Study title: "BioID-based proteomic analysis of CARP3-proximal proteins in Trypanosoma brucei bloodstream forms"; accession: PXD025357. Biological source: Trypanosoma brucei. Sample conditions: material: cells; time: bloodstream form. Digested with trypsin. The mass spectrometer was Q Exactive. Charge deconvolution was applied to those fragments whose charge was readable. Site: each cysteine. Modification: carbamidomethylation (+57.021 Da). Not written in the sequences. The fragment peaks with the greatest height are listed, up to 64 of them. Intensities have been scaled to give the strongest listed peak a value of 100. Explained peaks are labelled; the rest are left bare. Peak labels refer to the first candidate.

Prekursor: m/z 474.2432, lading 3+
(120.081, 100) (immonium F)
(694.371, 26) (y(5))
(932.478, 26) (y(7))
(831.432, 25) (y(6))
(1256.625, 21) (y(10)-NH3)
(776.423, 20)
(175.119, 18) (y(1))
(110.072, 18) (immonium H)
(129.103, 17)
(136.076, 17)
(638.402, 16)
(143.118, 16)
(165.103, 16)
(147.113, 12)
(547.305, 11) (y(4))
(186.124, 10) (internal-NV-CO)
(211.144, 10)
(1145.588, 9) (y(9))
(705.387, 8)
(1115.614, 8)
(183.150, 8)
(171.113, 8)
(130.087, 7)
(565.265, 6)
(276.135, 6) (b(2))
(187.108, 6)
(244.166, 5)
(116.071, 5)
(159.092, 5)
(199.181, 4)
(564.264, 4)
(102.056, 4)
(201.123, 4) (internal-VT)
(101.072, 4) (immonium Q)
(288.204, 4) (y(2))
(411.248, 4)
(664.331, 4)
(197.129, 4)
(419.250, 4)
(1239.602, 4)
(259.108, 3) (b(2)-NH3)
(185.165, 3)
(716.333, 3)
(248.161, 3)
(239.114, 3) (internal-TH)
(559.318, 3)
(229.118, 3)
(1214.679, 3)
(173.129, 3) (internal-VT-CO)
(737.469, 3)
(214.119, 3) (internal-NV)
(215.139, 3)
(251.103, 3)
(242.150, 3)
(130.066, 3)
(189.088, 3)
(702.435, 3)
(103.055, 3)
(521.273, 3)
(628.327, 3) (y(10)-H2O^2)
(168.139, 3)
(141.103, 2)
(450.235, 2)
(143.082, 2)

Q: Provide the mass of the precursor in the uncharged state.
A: That works out to 1419.708 Da: (m/z − 1.00728) × 3.

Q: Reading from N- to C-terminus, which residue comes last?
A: It is arginine (R).

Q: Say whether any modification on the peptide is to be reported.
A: No, none to report.

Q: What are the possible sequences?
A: FQNVTHFQMLR (confidence 99%)